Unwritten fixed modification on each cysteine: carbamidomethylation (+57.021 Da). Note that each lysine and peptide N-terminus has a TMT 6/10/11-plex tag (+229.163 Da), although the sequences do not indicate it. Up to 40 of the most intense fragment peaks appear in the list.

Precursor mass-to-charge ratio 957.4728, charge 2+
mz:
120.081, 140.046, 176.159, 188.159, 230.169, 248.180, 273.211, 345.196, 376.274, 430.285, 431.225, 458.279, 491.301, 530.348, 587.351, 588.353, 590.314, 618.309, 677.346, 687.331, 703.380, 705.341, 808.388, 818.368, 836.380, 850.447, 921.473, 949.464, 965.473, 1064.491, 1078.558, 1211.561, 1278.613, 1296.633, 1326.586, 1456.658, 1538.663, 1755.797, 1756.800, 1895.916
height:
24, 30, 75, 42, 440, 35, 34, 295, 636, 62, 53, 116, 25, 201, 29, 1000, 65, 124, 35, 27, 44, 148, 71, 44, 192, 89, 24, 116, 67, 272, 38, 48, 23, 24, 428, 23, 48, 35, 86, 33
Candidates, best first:
  DLCSMIDFDPDK (prob. 0.99)
Formula: C77[13C]8H134N16[15N]2O27S2
Precursor mass error: -0.3 ppm
Cleavages seen: 11 of 11
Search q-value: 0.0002
Protein match: Uncharacterized protein (NEMVEDRAFT_v1g70038, A7S7J2)
Protein's organism: Nematostella vectensis
Precursor neutral mass: 1912.931 Da
Residues the ladder does not order: none
Matched peaks: 588.353 = y3+; 376.274 = y1+; 230.169 = whole tag; 1326.586 = b9+; 345.196 = b1+; 1064.491 = b7+; 836.380 = b5+; 705.341 = b4+; 618.309 = b3+; 949.464 = b6+; 458.279 = b2+; 850.447 = y5+; 808.388 = a5+; 965.473 = y6+; 590.314 = a3+; 430.285 = a2+; 1538.663 = b11+; 1211.561 = b8+; 703.380 = y4+; 818.368 = b5-H2O+; 1078.558 = y7+; 677.346 = a4+; 687.331 = b4-H2O+; 491.301 = y2+; 1296.633 = y9+; 921.473 = a6+; 120.081 = Imm-F; 1456.658 = y10+; 1278.613 = y9-H2O+

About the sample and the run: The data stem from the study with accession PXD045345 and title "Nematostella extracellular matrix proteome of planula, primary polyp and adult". Sample origin: Nematostella vectensis. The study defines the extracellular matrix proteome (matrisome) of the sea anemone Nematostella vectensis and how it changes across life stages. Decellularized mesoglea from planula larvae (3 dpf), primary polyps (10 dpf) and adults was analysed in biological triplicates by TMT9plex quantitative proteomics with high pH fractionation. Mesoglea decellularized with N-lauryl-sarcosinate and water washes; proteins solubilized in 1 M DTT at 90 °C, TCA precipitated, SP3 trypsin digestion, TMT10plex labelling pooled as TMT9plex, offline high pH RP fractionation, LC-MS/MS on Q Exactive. The protein sample was treated with trypsin for digestion. The instrument used was Q Exactive.